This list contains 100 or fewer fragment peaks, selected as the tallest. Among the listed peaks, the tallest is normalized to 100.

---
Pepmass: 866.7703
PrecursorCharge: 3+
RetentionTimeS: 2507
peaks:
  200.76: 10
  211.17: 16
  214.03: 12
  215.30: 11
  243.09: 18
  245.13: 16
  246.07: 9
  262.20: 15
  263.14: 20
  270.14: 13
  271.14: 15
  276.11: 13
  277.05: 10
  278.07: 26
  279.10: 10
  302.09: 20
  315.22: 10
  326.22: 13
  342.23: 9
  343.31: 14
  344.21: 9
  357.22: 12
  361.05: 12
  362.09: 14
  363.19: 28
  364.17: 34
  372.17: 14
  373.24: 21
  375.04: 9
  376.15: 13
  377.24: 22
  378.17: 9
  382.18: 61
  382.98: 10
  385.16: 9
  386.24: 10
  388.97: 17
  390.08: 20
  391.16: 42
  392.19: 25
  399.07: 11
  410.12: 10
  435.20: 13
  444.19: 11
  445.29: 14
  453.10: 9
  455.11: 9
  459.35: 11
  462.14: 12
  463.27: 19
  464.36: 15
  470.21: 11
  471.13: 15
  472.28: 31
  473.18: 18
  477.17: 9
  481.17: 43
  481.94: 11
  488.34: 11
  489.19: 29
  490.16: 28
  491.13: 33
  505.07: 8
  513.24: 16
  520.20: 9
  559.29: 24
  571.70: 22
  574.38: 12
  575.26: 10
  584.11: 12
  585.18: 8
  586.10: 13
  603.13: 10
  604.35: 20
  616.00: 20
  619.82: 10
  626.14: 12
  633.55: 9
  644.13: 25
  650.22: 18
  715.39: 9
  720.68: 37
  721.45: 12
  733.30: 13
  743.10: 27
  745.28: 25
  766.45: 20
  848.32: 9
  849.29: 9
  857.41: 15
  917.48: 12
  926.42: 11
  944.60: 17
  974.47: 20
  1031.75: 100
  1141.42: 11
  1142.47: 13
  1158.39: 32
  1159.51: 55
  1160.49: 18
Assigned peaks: 472.28 [y3], 559.29 [y4], 745.28 [y5], 917.48 [y7], 974.47 [y8], 1159.51 [y10], 616.00 [y11^2+], 382.18 [b3], 481.17 [b4], 644.13 [b5], 372.17 [b6^2+], 1158.39 [b10], 1142.47 [y10-17], 626.14 [b5-18], 1141.42 [b10-17], 720.68 [y13^2+ or b13^2+], 382.98 [b3 isotope], 1160.49 [y10 isotope]
Potential peptides:
1. EDHVYVNSVDPLAQGGTAWSK(but)VR (prob. 80%)
Neutral mass: 2597.289 Da

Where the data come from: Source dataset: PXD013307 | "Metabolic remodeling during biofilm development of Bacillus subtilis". Species: Bacillus subtilis subsp. subtilis NCIB 3610 = ATCC 6051 = DSM 10. Sample details: strain: NCIB 3610; material: pellicle biofilm cells; time: 28 h. Protein cleavage by trypsin. Peptides were fragmented with HCD. Low-resolution MS/MS; allow 0.5 m/z on fragment masses.